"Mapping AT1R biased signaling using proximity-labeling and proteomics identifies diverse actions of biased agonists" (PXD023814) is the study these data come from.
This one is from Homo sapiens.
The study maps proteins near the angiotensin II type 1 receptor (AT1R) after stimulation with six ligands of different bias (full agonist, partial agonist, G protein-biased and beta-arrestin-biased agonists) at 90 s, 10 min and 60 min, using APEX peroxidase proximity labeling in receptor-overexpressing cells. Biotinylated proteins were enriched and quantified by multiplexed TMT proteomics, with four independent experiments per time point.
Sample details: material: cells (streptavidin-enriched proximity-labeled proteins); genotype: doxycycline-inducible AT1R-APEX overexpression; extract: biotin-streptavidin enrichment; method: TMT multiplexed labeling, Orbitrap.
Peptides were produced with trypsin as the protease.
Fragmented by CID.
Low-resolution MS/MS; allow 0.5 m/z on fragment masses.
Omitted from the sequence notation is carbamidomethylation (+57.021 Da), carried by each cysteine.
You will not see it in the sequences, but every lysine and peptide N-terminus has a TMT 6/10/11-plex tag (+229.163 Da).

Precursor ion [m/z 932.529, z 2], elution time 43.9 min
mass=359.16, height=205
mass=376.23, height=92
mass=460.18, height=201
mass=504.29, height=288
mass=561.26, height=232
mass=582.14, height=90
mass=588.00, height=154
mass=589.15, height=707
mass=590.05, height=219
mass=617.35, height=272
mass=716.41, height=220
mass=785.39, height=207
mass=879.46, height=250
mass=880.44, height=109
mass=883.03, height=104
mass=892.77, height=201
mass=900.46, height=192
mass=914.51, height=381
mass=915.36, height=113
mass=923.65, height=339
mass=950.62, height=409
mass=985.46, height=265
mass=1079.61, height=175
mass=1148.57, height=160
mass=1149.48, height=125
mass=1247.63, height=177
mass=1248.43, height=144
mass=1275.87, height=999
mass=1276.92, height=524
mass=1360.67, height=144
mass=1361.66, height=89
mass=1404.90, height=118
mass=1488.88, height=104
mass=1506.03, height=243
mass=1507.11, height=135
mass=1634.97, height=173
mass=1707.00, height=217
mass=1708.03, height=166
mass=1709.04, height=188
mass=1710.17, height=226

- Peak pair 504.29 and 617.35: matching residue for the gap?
  A residue mass of 113.08, that of leucine or isoleucine (L/I), matches the observed gap of 113.06.

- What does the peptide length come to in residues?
  Length: 12 residues.

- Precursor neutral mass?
  (m/z − 1.00728) × 2 = 1863.043 Da.

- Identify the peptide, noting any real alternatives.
  ETEPVEAYVIQK, probability 0.99

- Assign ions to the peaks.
  359.16 (b1) | 376.23 (y1) | 460.18 (b2) | 504.29 (y2) | 561.26 (a3) | 589.15 (b3) | 590.05 (b3 iso1) | 617.35 (y3) | 716.41 (y4) | 785.39 (b5) | 879.46 (y5) | 880.44 (y5 iso1) | 914.51 (b6) | 915.36 (b6 iso1) | 923.65 (p-H2O 2+) | 950.62 (y6) | 985.46 (b7) | 1079.61 (y7) | 1148.57 (b8) | 1149.48 (b8 iso1) | 1247.63 (b9) | 1275.87 (y9) | 1276.92 (y9 iso1) | 1360.67 (b10) | 1361.66 (b10 iso1) | 1404.90 (y10) | 1488.88 (b11)

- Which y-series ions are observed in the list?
  y1, y2, y3, y4, y5, y6, y7, y9 and y10.

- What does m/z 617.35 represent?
  The ion y3 accounts for m/z 617.35: the last 3 residues (IQK), charge 1+.